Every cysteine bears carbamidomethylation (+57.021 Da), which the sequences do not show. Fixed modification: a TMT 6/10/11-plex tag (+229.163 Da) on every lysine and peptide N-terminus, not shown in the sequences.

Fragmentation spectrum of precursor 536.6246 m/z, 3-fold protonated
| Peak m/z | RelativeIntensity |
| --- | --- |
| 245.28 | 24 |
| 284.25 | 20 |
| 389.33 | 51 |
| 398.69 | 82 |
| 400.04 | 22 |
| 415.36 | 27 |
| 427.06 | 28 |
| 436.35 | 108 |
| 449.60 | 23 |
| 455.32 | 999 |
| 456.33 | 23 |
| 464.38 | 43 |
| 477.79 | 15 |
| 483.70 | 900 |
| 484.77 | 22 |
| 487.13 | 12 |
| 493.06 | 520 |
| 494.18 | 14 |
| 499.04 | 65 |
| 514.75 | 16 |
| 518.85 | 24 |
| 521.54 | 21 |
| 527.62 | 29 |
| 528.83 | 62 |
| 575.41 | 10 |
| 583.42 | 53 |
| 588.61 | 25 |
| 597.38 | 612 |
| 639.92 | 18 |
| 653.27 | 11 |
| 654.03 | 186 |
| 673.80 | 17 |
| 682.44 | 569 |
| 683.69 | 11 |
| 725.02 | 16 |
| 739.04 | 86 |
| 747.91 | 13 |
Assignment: ERGPEEEHLGIL 0.99
Modifications: only the fixed ones; Precursor mass error: +0.1 ppm; Explained intensity: 70%; Bonds covered: 7 of 11; Protein: Ceruloplasmin (CP, P00450); Taxon: Homo sapiens; Measured neutral mass: 1606.852 Da; Specificity: one end was not made by the enzyme; Stretches of unproven order: E1-G3, P4-E6
Fragment matches: y2 = 245.28 | y4 = 415.36 | y9++ = 518.85 | b6++ = 464.38 | b7++ = 528.83 | b8++ = 597.38 | b8+++ = 398.69 | b9++ = 654.03 | b9+++ = 436.35 | b10++ = 682.44 | b11++ = 739.04 | b11+++ = 493.06 | b10+++ or b6-H2O++ = 455.32

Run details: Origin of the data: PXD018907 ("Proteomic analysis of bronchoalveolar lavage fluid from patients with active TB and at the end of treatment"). Source species: Homo sapiens. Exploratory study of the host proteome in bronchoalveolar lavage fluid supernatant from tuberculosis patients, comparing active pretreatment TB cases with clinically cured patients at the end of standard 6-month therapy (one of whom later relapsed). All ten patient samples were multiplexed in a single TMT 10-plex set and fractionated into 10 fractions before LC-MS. BALF supernatant filtered, concentrated, albumin/IgG depleted, acetone precipitated, FASP trypsin digestion, TMT 10-plex labelling, pooled, C18 StageTip high-pH fractionation (10 fractions); nanoLC C18, Orbitrap Fusion Lumos, positive DDA SPS-MS3. Sample conditions: material: bronchoalveolar lavage fluid supernatant; mixed groups: active TB pretreatment and end of treatment in one TMT set; extract: albumin and IgG depleted, C18 StageTip fractionated peptides; fraction: fraction 1. The enzyme used for digestion was trypsin. Run on Orbitrap Fusion Lumos, fragmented with CID. MS2 resolution: low (0.5 m/z tolerance).